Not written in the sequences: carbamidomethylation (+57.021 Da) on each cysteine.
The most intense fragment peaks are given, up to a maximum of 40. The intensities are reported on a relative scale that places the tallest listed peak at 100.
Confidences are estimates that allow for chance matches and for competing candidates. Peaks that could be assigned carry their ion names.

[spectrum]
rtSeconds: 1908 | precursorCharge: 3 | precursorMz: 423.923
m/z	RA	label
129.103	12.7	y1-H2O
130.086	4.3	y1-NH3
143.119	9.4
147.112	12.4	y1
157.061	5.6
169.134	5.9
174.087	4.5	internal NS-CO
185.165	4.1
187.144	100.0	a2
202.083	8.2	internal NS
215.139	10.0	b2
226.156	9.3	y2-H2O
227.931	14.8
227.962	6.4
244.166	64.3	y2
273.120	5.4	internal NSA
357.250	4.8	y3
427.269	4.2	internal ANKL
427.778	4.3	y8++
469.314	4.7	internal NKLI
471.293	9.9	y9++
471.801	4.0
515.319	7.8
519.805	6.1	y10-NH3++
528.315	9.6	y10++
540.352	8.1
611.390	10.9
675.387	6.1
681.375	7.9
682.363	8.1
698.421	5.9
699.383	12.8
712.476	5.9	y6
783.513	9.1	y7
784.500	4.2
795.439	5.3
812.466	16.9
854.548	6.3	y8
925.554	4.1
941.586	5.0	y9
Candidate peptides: {"TLNSAANKLIPK": "near certain, 99%"}
PTMs: none; Chemical formula: C56H100N16O17; Monoisotopic mass: 1268.7452 Da; Observed mass: 1268.747 Da; Order taken from the database: T1-L2, N7-L9

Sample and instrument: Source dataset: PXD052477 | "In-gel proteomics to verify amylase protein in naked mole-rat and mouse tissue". Organisms in this study: Mus musculus and Heterocephalus glaber. Conditions of this sample: extract: in-gel tryptic digest. Cleavage enzyme: trypsin. The peptide ions were fragmented by HCD; the mass spectrometer was Orbitrap Exploris 480.